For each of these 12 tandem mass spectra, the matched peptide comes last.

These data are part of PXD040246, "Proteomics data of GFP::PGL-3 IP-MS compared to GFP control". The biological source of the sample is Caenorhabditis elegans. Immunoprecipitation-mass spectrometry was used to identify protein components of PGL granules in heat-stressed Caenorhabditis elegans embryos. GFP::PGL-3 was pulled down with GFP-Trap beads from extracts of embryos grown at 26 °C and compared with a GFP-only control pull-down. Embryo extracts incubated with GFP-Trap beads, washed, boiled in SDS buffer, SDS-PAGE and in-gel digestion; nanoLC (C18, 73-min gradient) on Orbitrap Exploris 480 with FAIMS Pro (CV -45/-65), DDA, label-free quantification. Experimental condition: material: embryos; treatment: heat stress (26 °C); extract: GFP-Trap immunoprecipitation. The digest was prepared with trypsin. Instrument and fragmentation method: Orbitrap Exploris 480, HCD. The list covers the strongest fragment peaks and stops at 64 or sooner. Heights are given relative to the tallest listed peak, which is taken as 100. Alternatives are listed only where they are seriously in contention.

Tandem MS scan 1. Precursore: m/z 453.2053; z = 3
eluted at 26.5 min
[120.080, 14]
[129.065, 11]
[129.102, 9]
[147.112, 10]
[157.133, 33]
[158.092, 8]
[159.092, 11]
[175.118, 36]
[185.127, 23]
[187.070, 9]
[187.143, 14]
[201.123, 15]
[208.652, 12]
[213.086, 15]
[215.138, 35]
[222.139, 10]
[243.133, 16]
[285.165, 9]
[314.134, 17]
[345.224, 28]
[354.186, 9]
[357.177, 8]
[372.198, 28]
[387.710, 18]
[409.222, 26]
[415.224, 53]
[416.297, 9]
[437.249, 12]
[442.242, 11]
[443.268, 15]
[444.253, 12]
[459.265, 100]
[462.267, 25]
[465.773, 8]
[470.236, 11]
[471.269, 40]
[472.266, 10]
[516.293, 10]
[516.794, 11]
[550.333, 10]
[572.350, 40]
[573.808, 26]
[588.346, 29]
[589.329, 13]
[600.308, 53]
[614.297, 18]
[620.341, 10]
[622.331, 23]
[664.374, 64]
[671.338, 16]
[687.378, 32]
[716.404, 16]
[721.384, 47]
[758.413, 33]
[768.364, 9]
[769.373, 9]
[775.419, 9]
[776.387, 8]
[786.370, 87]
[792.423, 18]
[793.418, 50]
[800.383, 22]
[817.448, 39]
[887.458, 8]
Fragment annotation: 175.118 [y1 +R] | 614.297 [y5] | 800.383 [y6 +W] | 129.065 [b2 +AG] | 158.092 [a3] | 159.092 [W immonium]
Rank 1: AGGDAWWTHNSR [90%]

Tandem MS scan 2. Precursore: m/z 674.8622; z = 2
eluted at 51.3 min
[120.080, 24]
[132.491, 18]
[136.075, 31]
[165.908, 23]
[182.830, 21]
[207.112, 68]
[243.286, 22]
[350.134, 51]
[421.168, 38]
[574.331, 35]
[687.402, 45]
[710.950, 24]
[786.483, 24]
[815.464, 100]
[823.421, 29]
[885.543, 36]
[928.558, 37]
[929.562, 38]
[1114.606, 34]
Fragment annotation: 574.331 [y5] | 687.402 [y6 +L] | 815.464 [y7 +Q] | 928.558 [y8 +L] | 1114.606 [y10 +DA] | 350.134 [b3 +SFD] | 421.168 [b4 +A] | 207.112 [a2] | 120.080 [F immonium] | 929.562 [y8 M+1]
Rank 1: SFDALQLTQLGR [99%]

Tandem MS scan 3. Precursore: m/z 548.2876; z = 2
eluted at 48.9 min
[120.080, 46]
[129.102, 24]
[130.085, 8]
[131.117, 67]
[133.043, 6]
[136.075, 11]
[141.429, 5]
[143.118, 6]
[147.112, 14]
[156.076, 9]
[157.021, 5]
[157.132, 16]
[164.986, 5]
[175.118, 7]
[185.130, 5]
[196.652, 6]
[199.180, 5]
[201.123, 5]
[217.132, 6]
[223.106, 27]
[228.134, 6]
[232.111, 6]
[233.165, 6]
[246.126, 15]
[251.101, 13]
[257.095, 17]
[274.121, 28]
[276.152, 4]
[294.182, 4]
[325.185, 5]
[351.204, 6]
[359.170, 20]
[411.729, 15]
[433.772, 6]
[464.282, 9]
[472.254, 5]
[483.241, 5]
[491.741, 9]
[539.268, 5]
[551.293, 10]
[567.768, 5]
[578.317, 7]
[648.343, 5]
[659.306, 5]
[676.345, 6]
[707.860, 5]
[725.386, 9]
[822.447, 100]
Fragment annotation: 147.112 [y1 +K] | 294.182 [y2 +F] | 351.204 [y3 +G] | 464.282 [y4 +I] | 725.386 [y6 +FN] | 822.447 [y7 +P] | 411.729 [y7^2] | 491.741 [y8^2 +C[Carbamidomethyl]] | 274.121 [b2 +LC[Carbamidomethyl]] | 129.102 [y1-H2O] | 130.085 [y1-NH3] | 246.126 [a2] | 228.134 [int. NI] | 359.170 [int. PFN] | 472.254 [int. PFNI] | 676.345 [int. PFNIGF] | 120.080 [F immonium] | 133.043 [C(cam) immonium]
Rank 1: LC[Carbamidomethyl]PFNIGFK [99%]

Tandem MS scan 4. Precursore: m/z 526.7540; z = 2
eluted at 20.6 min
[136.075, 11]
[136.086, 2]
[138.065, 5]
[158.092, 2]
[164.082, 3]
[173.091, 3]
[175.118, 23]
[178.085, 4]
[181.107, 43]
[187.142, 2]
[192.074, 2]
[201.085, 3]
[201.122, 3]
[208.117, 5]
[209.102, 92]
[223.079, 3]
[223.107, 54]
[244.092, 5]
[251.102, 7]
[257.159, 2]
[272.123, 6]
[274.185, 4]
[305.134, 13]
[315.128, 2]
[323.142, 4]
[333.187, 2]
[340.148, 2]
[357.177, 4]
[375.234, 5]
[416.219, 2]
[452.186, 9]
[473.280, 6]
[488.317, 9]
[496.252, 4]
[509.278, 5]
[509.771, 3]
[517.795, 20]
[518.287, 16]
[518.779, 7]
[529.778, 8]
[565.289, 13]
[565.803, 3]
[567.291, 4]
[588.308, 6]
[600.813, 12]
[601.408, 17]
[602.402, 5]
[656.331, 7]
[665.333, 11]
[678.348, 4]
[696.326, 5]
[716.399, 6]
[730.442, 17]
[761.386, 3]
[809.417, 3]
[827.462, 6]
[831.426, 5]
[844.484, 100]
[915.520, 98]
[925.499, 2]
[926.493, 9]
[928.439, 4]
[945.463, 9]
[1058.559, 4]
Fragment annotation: 175.118 [y1 +R] | 333.187 [y3 +AS] | 496.252 [y4 +Y] | 567.291 [y5 +A] | 696.326 [y6 +E] | 809.417 [y7 +I] | 244.092 [b2 +QD] | 357.177 [b3 +I] | 158.092 [y1-NH3] | 340.148 [b3-NH3] | 136.075 [Y immonium]
Rank 1: QDIEAYASR [90%]

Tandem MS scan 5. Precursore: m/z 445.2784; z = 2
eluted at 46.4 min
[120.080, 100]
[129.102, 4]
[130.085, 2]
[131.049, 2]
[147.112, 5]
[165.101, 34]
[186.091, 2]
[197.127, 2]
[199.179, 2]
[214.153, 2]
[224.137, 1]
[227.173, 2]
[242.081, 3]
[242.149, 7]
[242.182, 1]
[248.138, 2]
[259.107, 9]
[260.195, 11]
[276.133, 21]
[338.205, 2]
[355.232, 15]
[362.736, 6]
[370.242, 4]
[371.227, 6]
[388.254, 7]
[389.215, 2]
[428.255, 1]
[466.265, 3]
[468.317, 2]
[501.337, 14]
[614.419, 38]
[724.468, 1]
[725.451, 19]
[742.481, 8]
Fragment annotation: 147.112 [y1 +K] | 260.195 [y2 +L] | 388.254 [y3 +Q] | 501.337 [y4 +L] | 614.419 [y5 +L] | 742.481 [y6 +Q] | 276.133 [b2 +FQ] | 389.215 [b3 +L] | 129.102 [y1-H2O] | 130.085 [y1-NH3] | 370.242 [y3-H2O] | 371.227 [y3-NH3] | 725.451 [y6-NH3] | 259.107 [b2-NH3] | 248.138 [a2] | 199.179 [int. LL-CO] | 214.153 [int. QL-CO] | 227.173 [int. LL] | 242.149 [int. QL] | 355.232 [int. QLL] | 468.317 [int. LLQL] | 120.080 [F immonium]
Rank 1: FQLLQLK [99%]

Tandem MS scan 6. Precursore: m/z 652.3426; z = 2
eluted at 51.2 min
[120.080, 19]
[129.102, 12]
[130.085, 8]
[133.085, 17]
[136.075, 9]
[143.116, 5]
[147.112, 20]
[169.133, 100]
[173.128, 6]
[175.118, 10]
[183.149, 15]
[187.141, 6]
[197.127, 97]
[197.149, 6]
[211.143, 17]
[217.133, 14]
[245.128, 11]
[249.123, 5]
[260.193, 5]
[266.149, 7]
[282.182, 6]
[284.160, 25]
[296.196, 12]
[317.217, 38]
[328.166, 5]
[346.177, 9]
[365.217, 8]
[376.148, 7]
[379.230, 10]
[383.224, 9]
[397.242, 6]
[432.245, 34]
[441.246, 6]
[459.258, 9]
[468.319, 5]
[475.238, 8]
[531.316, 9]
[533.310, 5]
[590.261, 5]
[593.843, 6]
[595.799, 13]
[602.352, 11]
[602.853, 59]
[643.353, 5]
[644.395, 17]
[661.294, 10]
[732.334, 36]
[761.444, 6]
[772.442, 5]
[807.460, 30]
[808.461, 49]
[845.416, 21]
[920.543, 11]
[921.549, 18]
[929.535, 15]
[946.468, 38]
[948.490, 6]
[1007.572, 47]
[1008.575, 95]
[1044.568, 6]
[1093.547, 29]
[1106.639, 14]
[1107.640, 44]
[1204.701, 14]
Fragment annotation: 175.118 [y1 +R] | 475.238 [y3 +NW] | 590.261 [y4 +D] | 661.294 [y5 +A] | 732.334 [y6 +A] | 845.416 [y7 +I] | 946.468 [y8 +T] | 1093.547 [y9 +F] | 595.799 [y10^2 +P] | 211.143 [b2 +LP] | 459.258 [b4 +FT] | 441.246 [b4-H2O] | 183.149 [a2] | 120.080 [F immonium]
Rank 1: LPFTIAADNWR [99%]

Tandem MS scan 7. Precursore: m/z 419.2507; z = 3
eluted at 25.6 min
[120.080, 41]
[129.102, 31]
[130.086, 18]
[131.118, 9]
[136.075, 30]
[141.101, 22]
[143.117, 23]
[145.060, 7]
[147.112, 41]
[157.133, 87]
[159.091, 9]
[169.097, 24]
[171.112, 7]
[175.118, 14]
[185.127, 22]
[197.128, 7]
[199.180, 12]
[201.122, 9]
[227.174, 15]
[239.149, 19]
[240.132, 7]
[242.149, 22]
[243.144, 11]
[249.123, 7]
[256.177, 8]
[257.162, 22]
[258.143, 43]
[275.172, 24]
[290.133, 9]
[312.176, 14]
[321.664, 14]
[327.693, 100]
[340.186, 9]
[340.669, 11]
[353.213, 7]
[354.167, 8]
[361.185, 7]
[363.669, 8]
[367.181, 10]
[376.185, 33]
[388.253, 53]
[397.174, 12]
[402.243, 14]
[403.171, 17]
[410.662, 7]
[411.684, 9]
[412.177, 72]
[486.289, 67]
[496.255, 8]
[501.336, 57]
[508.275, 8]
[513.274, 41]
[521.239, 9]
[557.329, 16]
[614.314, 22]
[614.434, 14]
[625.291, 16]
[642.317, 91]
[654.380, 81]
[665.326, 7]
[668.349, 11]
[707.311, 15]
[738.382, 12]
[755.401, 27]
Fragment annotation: 147.112 [y1 +K] | 275.172 [y2 +Q] | 388.253 [y3 +L] | 501.336 [y4 +L] | 256.177 [b2 +VR] | 513.274 [b4 +EQ] | 642.317 [b5 +E] | 321.664 [b5^2] | 755.401 [b6 +L] | 129.102 [y1-H2O] | 130.086 [y1-NH3] | 257.162 [y2-H2O] | 258.143 [y2-NH3] | 239.149 [b2-NH3] | 120.080 [b2-NH3^2] | 496.255 [b4-NH3] | 625.291 [b5-NH3] | 738.382 [b6-NH3]
Rank 1: VREQELLLQK [99%]

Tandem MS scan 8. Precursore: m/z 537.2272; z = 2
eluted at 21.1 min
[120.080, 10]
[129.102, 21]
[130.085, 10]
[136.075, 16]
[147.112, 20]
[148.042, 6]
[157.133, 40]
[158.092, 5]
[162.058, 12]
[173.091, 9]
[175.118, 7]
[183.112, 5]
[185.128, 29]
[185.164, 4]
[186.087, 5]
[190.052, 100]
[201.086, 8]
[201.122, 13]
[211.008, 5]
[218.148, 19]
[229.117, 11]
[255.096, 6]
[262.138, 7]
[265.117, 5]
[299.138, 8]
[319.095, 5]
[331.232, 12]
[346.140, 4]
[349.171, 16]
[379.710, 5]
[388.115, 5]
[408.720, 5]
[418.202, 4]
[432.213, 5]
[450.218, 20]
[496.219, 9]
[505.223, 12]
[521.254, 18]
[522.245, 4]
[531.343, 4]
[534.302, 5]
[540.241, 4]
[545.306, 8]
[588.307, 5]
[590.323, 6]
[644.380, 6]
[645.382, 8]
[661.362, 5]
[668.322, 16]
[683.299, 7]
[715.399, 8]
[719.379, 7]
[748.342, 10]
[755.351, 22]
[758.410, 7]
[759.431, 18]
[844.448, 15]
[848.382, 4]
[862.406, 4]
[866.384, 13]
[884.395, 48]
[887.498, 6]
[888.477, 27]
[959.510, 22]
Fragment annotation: 147.112 [y1 +K] | 262.138 [y2 +D] | 349.171 [y3 +S] | 450.218 [y4 +T] | 521.254 [y5 +A] | 668.322 [y6 +F] | 755.351 [y7 +S] | 884.395 [y8 +E] | 190.052 [b1 +[Acetyl]-M[Oxidation]] | 319.095 [b2 +E] | 129.102 [y1-H2O] | 130.085 [y1-NH3] | 866.384 [y8-H2O] | 255.096 [b2-CH4SO] | 388.115 [b3-H2O] | 162.058 [a1] | 505.223 [precursor-CH4SO^2] | 173.091 [int. AT] | 120.080 [F immonium]
Rank 1: [Acetyl]-M[Oxidation]ESFATSDK [99%]

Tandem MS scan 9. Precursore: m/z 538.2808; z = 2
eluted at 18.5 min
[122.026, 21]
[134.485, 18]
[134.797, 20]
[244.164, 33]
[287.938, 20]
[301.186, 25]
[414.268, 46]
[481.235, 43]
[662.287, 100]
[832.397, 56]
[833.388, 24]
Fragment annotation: 244.164 [y2 +PK] | 301.186 [y3 +G] | 414.268 [y4 +I] | 662.287 [b5] | 832.397 [b7 +IG]
Rank 1: RFDQDIGPK [90%]

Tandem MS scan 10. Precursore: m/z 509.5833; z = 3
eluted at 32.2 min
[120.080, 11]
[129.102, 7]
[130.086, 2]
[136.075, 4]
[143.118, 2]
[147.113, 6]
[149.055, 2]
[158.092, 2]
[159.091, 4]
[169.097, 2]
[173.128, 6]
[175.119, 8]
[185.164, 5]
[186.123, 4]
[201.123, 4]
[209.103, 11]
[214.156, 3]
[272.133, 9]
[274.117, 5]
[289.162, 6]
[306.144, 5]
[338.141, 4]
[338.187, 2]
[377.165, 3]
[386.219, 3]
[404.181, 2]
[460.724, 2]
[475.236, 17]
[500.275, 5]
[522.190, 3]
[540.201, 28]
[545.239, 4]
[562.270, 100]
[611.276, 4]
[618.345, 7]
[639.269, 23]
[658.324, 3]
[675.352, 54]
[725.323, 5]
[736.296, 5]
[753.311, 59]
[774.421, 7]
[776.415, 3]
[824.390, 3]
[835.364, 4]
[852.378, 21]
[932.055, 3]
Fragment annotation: 175.119 [y1 +R] | 289.162 [y2 +N] | 475.236 [y3 +W] | 562.270 [y4 +S] | 675.352 [y5 +I] | 774.421 [y6 +V] | 209.103 [b2 +AH] | 338.141 [b3 +E] | 540.201 [b5 +SD] | 639.269 [b6 +V] | 753.311 [b7 +N] | 377.165 [b7^2] | 852.378 [b8 +V] | 158.092 [y1-NH3] | 272.133 [y2-NH3] | 545.239 [y4-NH3] | 658.324 [y5-NH3] | 522.190 [b5-H2O] | 736.296 [b7-NH3] | 835.364 [b8-NH3] | 611.276 [b11-NH3^2] | 824.390 [a8] | 173.128 [int. IS-CO] | 201.123 [int. IS] | 274.117 [int. SW] | 159.091 [W immonium]
Rank 1: AHESDVNVISWNR [99%]

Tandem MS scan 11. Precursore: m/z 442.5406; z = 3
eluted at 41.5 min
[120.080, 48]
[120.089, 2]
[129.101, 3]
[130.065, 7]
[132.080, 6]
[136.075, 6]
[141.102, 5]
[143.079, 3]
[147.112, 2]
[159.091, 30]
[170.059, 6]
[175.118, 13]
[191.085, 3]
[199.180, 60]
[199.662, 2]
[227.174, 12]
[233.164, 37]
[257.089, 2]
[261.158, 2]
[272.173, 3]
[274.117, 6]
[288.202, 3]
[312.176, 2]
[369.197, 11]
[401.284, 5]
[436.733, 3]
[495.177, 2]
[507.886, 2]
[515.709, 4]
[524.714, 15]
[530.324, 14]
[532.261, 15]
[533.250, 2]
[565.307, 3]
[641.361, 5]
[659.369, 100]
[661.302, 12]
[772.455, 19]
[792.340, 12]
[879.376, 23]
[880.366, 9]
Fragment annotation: 175.118 [y1 +R] | 312.176 [y2 +H] | 369.197 [y3 +G] | 532.261 [y4 +Y] | 661.302 [y5 +E] | 792.340 [y6 +M] | 879.376 [y7 +S] | 261.158 [b2 +FI] | 524.714 [y8-NH3^2] | 233.164 [a2] | 274.117 [int. WS] | 120.080 [F immonium] | 136.075 [Y immonium] | 159.091 [W immonium]
Rank 1: FIWSMEYGHR [99%]

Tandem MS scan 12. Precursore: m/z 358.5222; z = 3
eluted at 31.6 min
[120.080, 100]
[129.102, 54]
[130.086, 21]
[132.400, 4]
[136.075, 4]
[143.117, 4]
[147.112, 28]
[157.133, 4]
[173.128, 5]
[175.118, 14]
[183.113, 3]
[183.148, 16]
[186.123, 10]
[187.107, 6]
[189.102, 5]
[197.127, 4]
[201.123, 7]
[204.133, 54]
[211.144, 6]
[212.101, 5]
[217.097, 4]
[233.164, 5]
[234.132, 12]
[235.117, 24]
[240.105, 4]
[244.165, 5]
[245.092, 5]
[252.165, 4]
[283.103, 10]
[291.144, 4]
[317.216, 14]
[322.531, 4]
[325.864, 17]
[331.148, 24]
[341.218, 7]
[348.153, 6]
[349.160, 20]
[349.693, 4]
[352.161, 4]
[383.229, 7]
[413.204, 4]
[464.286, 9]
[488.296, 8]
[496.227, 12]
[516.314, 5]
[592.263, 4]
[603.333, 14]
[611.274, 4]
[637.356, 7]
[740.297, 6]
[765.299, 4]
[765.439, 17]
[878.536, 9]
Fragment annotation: 147.112 [y1 +K] | 204.133 [y2 +G] | 317.216 [y3 +I] | 464.286 [y4 +F] | 235.117 [b2 +HP] | 349.160 [b3 +N] | 496.227 [b4 +F] | 129.102 [y1-H2O] | 130.086 [y1-NH3] | 186.123 [y2-H2O] | 187.107 [y2-NH3] | 331.148 [b3-H2O] | 240.105 [b4-NH3^2] | 592.263 [b5-H2O] | 212.101 [int. PN] | 120.080 [F immonium]
Rank 1: HPNFNFIGK [99%]